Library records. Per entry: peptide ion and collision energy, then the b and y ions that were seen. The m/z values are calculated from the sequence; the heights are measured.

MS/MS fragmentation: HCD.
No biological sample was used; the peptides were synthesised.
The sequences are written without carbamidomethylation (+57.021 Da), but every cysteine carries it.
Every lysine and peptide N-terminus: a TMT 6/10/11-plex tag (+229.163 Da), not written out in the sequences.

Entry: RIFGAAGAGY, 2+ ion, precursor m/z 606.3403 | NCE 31
182.081  51 = y1
239.103  75 = y2
310.140  9 = y3
367.161  5 = y4
386.271  10 = b1
387.745  11 = b5^2
423.263  22 = b6^2
438.198  5 = y5
451.774  84 = b7^2
487.293  97 = b8^2
499.355  4 = b2
515.803  100 = b9^2
566.257  1 = y7
646.424  5 = b3
703.445  5 = b4
713.325  2 = y8
774.482  17 = b5
845.519  17 = b6
902.541  38 = b7
973.578  27 = b8
1030.599  23 = b9

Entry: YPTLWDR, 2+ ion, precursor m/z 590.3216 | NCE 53
175.119  100 = y1
290.146  7 = y2
393.234  50 = b1
476.225  3 = y3
490.286  6 = b2
589.309  2 = y4
591.334  12 = b3
690.357  1 = y5
704.418  1 = b4
787.410  3 = y6

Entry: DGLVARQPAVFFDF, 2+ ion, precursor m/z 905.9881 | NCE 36
166.086  8 = y1
281.113  13 = y2
345.197  29 = b1
402.219  11 = b2
428.182  4 = y3
485.288  10 = b7^2
515.303  23 = b3
533.814  7 = b8^2
569.333  42 = b9^2
614.371  27 = b4
618.867  60 = b10^2
685.408  13 = b5
692.401  63 = b11^2
765.935  26 = b12^2
823.449  100 = b13^2
841.509  12 = b6
842.408  5 = y7
969.568  7 = b7
1126.568  3 = y9
1137.658  6 = b9
1197.605  9 = y10
1236.726  10 = b10
1296.674  4 = y11
1383.795  7 = b11
1466.779  23 = y13

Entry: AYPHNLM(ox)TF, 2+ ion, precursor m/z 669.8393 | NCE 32
166.086  2 = y1
267.134  3 = y2
301.207  4 = b1
349.695  33 = b4^2
406.716  100 = b5^2
414.169  3 = y3
463.258  44 = b6^2
464.271  29 = b2
536.776  30 = b7^2
561.323  8 = b3
587.300  4 = b8^2
698.382  21 = b4
812.425  17 = b5
875.408  2 = y7
925.509  9 = b6
1072.545  2 = b7

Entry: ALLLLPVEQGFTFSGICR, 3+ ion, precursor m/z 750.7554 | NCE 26
175.119  16 = y1
335.150  7 = y2
414.291  3 = b2
448.234  3 = y3
505.255  13 = y4
527.375  9 = b3
586.779  4 = y10^2
592.287  15 = y5
640.460  35 = b4
739.356  20 = y6
749.361  24 = y13^2
753.544  100 = b5
840.403  26 = y7
949.665  13 = b7
987.472  14 = y8
1044.493  30 = y9
1078.707  12 = b8
1172.552  12 = y10
1301.594  11 = y11
1497.715  4 = y13

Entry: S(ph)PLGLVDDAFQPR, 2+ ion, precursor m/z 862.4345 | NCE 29
175.119  3 = y1
272.172  15 = y2
397.169  100 = b1
400.230  5 = y3
547.299  5 = y4
607.305  10 = b3
618.336  51 = y5
664.327  7 = b4
733.363  27 = y6
777.411  9 = b5
848.390  7 = y7
876.479  4 = b6
947.458  9 = y8
991.506  14 = b7
1060.542  6 = y9
1106.533  17 = b8
1117.564  15 = y10
1177.570  3 = b9
1230.648  2 = y11
1324.639  2 = b10
1327.700  80 = y12
1452.697  6 = b11

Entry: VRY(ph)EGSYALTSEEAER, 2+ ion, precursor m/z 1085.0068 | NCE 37
175.119  100 = y1
304.162  10 = y2
329.239  18 = b1
375.199  47 = y3
485.340  17 = b2
504.241  37 = y4
618.287  22 = b8^2
633.284  7 = y5
674.829  13 = b9^2
720.316  14 = y6
725.352  5 = b10^2
728.369  4 = b3
768.868  3 = b11^2
821.364  17 = y7
833.390  7 = b12^2
857.412  15 = b4
897.911  16 = b13^2
914.433  4 = b5
920.891  8 = y15^2
933.430  5 = b14^2
934.448  14 = y8
997.951  16 = b15^2
1001.465  3 = b6
1005.485  21 = y9
1164.529  6 = b7
1168.548  9 = y10
1235.566  11 = b8
1255.580  6 = y11
1312.602  19 = y12
1348.650  8 = b9
1441.644  6 = y13
1665.772  5 = b12
1684.674  6 = y14
1794.815  6 = b13
1994.895  6 = b15

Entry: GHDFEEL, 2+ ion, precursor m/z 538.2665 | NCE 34
132.102  12 = y1
261.145  3 = y2
287.192  3 = b1
343.677  60 = b4^2
408.198  100 = b5^2
424.251  18 = b2
472.719  52 = b6^2
539.278  77 = b3
686.346  20 = b4
815.389  24 = b5
944.431  7 = b6

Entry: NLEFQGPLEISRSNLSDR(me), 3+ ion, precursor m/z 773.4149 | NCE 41
189.135  100 = y1
304.162  4 = y2
344.213  43 = b1
391.194  6 = y3
457.297  23 = b2
474.746  4 = y8^2
504.278  4 = y4
531.289  13 = y9^2
586.340  59 = b3
595.810  2 = y10^2
618.321  5 = y5
700.878  3 = y12^2
705.353  12 = y6
733.408  21 = b4
793.418  4 = y14^2
807.446  2 = b12^2
861.467  15 = b5
866.952  10 = y15^2
907.984  3 = b14^2
918.488  26 = b6
931.474  18 = y16^2
988.016  4 = y17^2
1065.555  4 = b17^2
1128.625  2 = b8
1257.668  2 = b9

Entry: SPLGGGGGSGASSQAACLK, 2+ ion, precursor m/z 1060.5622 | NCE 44
317.202  100 = b1
376.276  84 = y1
414.255  6 = b2
489.360  38 = y2
527.339  28 = b3
584.361  20 = b4
641.382  16 = b5
649.390  40 = y3
683.353  7 = y12^2
698.403  15 = b6
720.428  34 = y4
755.425  12 = b7
791.465  22 = y5
812.446  10 = b8
899.478  12 = b9
902.465  8 = y18^2
919.523  5 = y6
956.500  21 = b10
1006.555  9 = y7
1027.537  12 = b11
1093.587  7 = y8
1114.569  7 = b12
1201.601  4 = b13
1329.660  6 = b14